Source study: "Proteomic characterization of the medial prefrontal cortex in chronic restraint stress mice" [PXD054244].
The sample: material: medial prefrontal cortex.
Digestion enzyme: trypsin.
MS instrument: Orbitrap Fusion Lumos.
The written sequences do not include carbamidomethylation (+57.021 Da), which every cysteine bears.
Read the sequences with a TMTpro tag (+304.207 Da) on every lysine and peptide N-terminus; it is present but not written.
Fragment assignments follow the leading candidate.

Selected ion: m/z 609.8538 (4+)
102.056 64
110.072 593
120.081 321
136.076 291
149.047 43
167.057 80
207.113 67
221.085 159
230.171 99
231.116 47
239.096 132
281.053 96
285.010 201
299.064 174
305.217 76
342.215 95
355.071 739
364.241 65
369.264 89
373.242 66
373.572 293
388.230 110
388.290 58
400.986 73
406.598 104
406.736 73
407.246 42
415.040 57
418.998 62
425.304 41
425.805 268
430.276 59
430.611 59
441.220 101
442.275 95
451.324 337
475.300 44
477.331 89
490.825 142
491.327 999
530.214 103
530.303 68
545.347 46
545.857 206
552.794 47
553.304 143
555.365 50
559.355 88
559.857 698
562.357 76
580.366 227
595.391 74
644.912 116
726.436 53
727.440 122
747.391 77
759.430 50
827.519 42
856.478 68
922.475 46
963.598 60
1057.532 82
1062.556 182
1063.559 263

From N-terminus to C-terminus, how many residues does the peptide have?
Residue count: 12.

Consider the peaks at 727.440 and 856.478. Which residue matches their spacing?
The interval measures 129.038 and matches glutamate (E), residue mass 129.043.

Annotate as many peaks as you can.
102.056 is imm. E, 110.072 is imm. H, 120.081 is imm. F, 136.076 is imm. Y, 305.217 is tag ion, 369.264 is b1 2+, 373.572 is b4 3+, 406.598 is b5 3+, 425.805 is b2 2+, 430.276 is b6 3+, 430.611 is b6 3+ iso1, 451.324 is y1, 491.327 is b3 2+, 559.857 is b4 2+, 562.357 is y2-H2O, 580.366 is y2, 644.912 is b6 2+, 726.436 is b7 2+, 727.440 is y3, 856.478 is y4

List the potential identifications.
1) KLMHVAYEEFEK [secure, 99%]

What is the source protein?
Cytoplasmic dynein 1 heavy chain 1 (Dync1h1, Q9JHU4), residues 398 to 409.

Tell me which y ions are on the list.
y1, y2, y3 and y4.